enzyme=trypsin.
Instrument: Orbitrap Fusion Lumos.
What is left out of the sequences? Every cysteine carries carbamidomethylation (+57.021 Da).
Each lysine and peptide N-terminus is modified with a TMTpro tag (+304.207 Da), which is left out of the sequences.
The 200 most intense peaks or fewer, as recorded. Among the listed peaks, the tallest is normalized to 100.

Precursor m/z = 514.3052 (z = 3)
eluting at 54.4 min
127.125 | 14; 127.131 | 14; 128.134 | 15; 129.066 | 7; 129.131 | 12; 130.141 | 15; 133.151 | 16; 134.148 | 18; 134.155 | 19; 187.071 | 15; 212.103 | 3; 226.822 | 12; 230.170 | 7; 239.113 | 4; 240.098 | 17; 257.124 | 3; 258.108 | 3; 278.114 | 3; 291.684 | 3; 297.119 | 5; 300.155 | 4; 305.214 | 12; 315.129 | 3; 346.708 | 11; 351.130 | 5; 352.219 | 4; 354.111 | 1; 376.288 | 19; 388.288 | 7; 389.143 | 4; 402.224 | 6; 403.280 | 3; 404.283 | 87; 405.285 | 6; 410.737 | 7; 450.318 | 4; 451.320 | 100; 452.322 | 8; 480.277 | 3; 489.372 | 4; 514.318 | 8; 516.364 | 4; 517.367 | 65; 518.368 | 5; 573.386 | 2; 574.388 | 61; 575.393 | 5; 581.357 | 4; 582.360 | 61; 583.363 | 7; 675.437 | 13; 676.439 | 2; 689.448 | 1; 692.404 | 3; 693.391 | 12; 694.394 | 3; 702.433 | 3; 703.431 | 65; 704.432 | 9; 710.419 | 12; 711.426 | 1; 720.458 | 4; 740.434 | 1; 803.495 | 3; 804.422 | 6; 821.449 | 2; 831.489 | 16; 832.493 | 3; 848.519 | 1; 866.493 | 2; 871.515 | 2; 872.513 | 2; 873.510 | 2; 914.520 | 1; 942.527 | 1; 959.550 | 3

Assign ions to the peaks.
- y(1), 451.320
- y(2), 582.360
- y(2)(2+), 291.684
- y(3), 710.419
- b(1), 404.283
- b(2), 517.367
- b(3), 574.388
- b(4), 703.431
- b(5), 831.489
- b(6), 959.550
- y(3)-H2O, 692.404
- y(3)-NH3, 693.391
- y(4)-NH3, 821.449
- b(6)-NH3, 942.527
- a(1), 376.288
- a(2), 489.372
- a(4), 675.437
- a(5), 803.495
- internal GE, 187.071
- internal EQ-H2O, 240.098
- internal QQ, 257.124
- internal EQ, 258.108
- internal GEQ-H2O, 297.119
- internal IGE, 300.155
- internal GEQ, 315.129
- intact tag, 305.214
- tag reporter, 127.125
- tag reporter, 127.131
- tag reporter, 128.134
- tag reporter, 129.131
- tag reporter, 130.141
- tag reporter, 133.151
- tag reporter, 134.148
- tag reporter, 134.155
- b(1) iso1, 405.285
- y(1) iso1, 452.322
- b(2) iso1, 518.368
- b(3) iso1, 575.393
- y(2) iso1, 583.363
- a(4) iso1, 676.439
- y(3)-NH3 iso1, 694.394
- b(4) iso1, 704.432
- y(3) iso1, 711.426
- b(5) iso1, 832.493

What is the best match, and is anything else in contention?
VIGEQQMK (very high)

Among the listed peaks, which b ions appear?
b1, b2, b3, b4, b5 and b6.

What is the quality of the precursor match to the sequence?
-0.1 ppm, based on a calculated m/z of 514.3053.